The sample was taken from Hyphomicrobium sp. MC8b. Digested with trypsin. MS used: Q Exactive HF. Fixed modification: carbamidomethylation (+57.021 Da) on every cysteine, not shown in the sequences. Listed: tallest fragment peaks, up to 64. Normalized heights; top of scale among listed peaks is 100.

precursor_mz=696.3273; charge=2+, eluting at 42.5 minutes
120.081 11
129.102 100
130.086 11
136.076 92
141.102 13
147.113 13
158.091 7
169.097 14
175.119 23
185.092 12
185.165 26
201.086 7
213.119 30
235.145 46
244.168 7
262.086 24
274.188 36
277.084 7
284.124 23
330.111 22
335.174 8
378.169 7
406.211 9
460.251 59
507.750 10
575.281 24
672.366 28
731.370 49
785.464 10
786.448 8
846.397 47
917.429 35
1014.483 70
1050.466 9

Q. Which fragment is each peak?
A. imm(Y) (136.076), int. PA-CO (141.102), y1-NH3 (158.091), int. PA (169.097), y1 (175.119), a2 (235.145), y2 (274.188), int. DPA (284.124), b3 (378.169), y4 (460.251), y10^2+ (507.750), y5 (575.281), y7 (731.370), y8 (846.397), y9 (917.429), y10 (1014.483)

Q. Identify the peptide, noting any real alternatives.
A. VYDPAN[+0.9840]GVDGEVR (confidence 0.99)